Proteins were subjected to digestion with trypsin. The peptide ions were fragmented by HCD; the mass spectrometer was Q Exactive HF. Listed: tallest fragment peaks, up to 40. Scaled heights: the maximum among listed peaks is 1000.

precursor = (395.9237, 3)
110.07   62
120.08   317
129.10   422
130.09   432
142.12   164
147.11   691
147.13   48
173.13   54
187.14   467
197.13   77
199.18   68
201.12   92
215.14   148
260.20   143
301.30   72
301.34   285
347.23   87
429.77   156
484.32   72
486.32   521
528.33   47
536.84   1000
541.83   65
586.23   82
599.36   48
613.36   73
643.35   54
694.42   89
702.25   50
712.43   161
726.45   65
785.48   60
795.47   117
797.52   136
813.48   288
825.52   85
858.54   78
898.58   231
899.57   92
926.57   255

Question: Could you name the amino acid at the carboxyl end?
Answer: K (lysine).

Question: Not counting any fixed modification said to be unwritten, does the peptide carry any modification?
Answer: None to report.

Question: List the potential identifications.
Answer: ITLLREISLK
Confidence: near certain

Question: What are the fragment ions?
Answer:
mz,ion
129.10,y1-H2O
130.09,y1-NH3
147.11,y1
173.13,internal IS-CO
187.14,a2
197.13,b2-H2O
201.12,internal IS
215.14,b2
260.20,y2
347.23,y3
429.77,y7 2+
484.32,internal TLLR
486.32,y8 2+
536.84,y9 2+
726.45,b6
858.54,y7
926.57,b8

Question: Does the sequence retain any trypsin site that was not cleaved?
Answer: n = 1; after R5.

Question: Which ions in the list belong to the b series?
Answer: b2, b6 and b8.

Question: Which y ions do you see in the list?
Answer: y1, y2, y3, y7, y8 and y9.